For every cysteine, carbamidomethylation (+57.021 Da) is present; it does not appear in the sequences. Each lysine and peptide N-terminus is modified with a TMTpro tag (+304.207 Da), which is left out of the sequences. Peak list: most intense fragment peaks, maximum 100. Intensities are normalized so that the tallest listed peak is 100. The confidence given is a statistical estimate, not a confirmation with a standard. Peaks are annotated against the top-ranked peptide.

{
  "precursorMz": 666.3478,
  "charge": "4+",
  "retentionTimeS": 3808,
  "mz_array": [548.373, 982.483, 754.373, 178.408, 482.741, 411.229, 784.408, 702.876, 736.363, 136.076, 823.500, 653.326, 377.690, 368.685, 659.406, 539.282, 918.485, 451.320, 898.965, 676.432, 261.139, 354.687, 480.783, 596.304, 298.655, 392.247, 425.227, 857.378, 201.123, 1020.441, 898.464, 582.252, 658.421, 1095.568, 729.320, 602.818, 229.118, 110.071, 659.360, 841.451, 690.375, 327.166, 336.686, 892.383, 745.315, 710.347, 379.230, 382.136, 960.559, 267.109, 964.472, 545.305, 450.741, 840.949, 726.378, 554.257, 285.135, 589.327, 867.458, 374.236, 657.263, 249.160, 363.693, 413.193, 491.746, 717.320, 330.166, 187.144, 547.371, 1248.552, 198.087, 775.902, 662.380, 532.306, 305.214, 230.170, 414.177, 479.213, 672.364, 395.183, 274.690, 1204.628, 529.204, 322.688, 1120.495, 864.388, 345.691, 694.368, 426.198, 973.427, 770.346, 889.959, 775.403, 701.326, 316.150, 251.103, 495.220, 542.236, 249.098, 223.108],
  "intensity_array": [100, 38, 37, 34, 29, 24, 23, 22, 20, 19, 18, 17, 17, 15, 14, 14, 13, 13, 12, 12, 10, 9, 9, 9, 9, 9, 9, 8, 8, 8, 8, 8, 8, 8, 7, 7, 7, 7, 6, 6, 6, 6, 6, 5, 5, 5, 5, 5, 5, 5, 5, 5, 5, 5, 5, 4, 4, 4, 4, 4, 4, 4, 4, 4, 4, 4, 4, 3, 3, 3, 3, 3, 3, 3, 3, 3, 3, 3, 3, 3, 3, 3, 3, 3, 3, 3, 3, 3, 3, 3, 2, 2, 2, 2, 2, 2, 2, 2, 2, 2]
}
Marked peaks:
- y2, 548.373
- b7, 982.483
- b5, 754.373
- y10++, 784.408
- y9++, 702.876
- b5-H2O, 736.363
- Imm-Y, 136.076
- y4, 823.500
- b4, 653.326
- y3-NH3, 659.406
- b2, 539.282
- b7-CH4SO, 918.485
- y1, 451.320
- y12++ isotope, 898.965
- y3, 676.432
- y5++, 480.783
- b3, 596.304
- b1, 392.247
- int(SI), 201.123
- y12++, 898.464
- y3-H2O, 658.421
- b8, 1095.568
- y7++, 602.818
- int(LD), 229.118
- Imm-H, 110.071
- y8++, 659.360
- y11++ isotope, 841.451
- b5-CH4SO, 690.375
- int(DEH), 382.136
- y5, 960.559
- int(EH), 267.109
- b7-H2O, 964.472
- y6++, 545.305
- y11++, 840.949
- a5, 726.378
- int(HF), 285.135
- b4-CH4SO, 589.327
- b6, 867.458
- int(HFQ), 413.193
- int(TLD), 330.166
- y10-NH3++, 775.902
- b3-CH4SO, 532.306
- tag ion, 305.214
- int(EHF), 414.177
- int(DLYS), 479.213
- y2++, 274.690
- y7, 1204.628
- int(DEHF), 529.204
- y9-NH3++, 694.368
- y12-NH3++, 889.959
- y10-H2O++, 775.403
- int(SID), 316.150
- int(YS), 251.103
- int(IDEH), 495.220
- int(EHFQ), 542.236
- int(EH-H2O), 249.098
- int(YS-CO), 223.108
Possible sequences:
1. SM(+15.99)GGTLDLYSIDEHFQPK | very strong
Monoisotopic mass: 2661.3605 Da
Explained intensity: 66%
Bond coverage: 17 of 17
Source protein: Prolyl 3-hydroxylase OGFOD1 (OGFOD1, Q8N543)
Position in protein: 177-194
Organism: Homo sapiens
Measured neutral mass: 2661.362 Da

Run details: The sample was taken from Homo sapiens. Digestion protease: trypsin. Instrument used: Orbitrap Fusion Lumos. Fragmentation used: HCD.